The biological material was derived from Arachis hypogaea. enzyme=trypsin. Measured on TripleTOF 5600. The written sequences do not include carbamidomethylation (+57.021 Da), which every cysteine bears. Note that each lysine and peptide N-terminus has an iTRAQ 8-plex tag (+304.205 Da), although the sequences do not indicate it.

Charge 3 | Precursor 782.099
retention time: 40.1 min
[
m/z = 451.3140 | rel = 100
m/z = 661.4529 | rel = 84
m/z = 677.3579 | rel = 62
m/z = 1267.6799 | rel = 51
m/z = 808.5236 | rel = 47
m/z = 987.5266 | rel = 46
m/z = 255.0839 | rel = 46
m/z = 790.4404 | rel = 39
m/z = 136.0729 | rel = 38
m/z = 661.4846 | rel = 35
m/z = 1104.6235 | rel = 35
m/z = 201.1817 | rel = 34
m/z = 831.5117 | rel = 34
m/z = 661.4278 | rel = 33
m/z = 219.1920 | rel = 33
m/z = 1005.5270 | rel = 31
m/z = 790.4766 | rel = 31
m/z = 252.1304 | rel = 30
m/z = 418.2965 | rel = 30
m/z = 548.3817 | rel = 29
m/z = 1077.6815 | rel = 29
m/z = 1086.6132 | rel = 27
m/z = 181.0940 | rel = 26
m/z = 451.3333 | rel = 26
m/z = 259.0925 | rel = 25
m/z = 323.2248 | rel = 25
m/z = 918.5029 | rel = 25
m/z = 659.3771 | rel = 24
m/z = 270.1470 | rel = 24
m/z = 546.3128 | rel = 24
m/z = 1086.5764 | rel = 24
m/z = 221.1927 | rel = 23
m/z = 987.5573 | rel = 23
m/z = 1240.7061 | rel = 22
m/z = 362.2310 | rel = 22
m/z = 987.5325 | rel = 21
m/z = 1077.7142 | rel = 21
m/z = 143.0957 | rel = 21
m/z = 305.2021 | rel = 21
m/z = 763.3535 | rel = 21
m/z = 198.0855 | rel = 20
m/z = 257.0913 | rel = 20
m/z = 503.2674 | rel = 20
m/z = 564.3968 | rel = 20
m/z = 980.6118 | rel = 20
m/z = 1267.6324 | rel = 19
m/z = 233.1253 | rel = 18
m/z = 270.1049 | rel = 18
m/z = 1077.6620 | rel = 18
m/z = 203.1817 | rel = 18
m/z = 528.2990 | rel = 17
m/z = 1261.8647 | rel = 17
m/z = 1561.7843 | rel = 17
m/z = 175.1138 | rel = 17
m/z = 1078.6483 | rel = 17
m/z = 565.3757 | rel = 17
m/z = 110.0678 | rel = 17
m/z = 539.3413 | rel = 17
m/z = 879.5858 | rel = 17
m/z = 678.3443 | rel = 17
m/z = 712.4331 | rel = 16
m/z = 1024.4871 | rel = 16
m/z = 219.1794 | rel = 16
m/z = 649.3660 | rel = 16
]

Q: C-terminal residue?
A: That is lysine (K).

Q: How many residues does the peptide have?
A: A total of 16 residues.

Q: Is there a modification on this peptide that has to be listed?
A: Nope.

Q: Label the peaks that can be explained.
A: imm. Y at 136.0729, b1 at 362.2310, y1 at 451.3140, b3-H2O at 528.2990, y7++ at 539.3413, b3 at 546.3128, y2 at 564.3968, a4 at 649.3660, y3 at 661.4529, b4 at 677.3579, b5 at 790.4404, y4 at 808.5236, b6 at 918.5029, y6 at 980.6118, b7-H2O at 987.5266, b7 at 1005.5270, y7 at 1077.6620, b8-H2O at 1086.5764, b8 at 1104.6235, y8 at 1240.7061, b9 at 1267.6799

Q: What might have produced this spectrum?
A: GPSMIQSVYPTAFPLK
Confidence in the match: 0.99

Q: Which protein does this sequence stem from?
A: Glyoxylate/succinic semialdehyde reductase (Ahy_A08g038966, A0A445BUV7), residues 278 to 293.

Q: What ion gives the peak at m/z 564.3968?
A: m/z 564.3968 represents y2, namely the last 2 residues (LK), charge 1+.